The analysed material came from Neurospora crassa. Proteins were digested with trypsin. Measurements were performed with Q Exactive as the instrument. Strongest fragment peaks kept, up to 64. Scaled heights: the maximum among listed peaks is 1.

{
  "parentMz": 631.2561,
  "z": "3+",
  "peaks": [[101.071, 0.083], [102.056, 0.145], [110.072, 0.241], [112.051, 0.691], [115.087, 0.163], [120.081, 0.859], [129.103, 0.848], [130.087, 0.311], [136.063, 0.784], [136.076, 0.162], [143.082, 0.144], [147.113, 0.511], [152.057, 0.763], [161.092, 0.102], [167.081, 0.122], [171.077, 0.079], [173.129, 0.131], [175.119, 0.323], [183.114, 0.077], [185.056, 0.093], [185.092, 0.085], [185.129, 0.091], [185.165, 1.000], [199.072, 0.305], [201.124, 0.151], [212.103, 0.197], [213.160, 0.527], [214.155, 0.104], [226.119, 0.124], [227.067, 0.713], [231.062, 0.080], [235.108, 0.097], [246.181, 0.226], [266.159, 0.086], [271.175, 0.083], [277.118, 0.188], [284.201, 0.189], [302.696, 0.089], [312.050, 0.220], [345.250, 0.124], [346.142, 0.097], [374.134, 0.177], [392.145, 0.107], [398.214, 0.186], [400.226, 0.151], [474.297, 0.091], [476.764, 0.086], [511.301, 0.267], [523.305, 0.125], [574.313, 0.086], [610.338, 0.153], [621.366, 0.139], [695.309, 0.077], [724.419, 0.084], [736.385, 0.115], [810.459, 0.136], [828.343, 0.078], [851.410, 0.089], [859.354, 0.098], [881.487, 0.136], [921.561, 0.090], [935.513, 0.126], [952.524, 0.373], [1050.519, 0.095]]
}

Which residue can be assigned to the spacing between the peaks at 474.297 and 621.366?
The gap is 147.069, which matches phenylalanine (F), residue mass 147.068.

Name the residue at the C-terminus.
That is lysine (K).

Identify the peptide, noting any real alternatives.
KAAEES(+79.97)DDDDDFEVVK
Confidence: 0.99

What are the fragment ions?
- y1, 147.113
- y2, 246.181
- y3, 345.250
- y3(2+), 173.129
- y4, 474.297
- y5, 621.366
- y6, 736.385
- y7, 851.410
- b3, 271.175
- b4, 400.226
- y1-H2O, 129.103
- y1-NH3, 130.087
- b2-NH3, 183.114
- b8-H3PO4, 828.343
- DFE-H2O internal, 374.134
- DFE internal, 392.145
- immonium E, 102.056
- immonium F, 120.081

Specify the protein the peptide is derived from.
AdoMet-dependent rRNA methyltransferase spb1 (spb1, Q9P6V8), residues 614 to 629.

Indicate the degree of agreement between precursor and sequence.
With a calculated m/z of 631.2542, the error comes to +3.0 ppm.

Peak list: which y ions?
y1, y2, y3, y4, y5, y6 and y7.

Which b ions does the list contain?
b3 and b4.